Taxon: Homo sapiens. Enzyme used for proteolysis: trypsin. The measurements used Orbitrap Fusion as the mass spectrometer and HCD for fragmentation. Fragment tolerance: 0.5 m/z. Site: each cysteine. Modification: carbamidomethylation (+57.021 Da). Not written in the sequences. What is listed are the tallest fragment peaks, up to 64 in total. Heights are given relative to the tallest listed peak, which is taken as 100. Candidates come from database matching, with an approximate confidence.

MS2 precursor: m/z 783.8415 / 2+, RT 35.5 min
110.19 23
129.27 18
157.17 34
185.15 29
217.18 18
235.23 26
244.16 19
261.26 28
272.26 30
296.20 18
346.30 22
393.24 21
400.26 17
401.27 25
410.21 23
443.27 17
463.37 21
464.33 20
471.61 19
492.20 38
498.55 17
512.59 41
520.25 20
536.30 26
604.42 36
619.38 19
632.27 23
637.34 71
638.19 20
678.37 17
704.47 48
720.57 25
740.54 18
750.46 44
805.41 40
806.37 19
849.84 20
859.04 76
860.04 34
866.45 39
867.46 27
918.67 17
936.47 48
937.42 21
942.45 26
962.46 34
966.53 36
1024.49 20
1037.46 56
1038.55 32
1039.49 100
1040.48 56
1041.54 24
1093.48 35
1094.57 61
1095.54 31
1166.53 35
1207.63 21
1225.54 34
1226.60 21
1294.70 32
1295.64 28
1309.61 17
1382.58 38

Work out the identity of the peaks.
261.26 (y2 +NK); 536.30 (y4 +CD); 637.34 (y5 +T); 750.46 (y6 +I); 936.47 (y7 +W); 1037.46 (y8 +T); 1166.53 (y9 +E); 1382.58 (y11 +SE); 740.54 (y12²⁺ +P); 185.15 (b2 +SP); 272.26 (b3 +S); 401.27 (b4 +E); 157.17 (a2); 244.16 (a3 or y2-NH3); 638.19 (y5 iso1); 937.42 (y7 iso1); 1038.55 (y8 iso1)

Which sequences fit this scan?
- SPSEETWITCDNK (0.99)

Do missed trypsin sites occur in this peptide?
It has none.

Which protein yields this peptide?
Scavenger receptor cysteine-rich type 1 protein M130 (CD163, Q86VB7), residues 916 to 928.

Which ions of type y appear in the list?
y2, y4, y5, y6, y7, y8, y9, y11 and y12.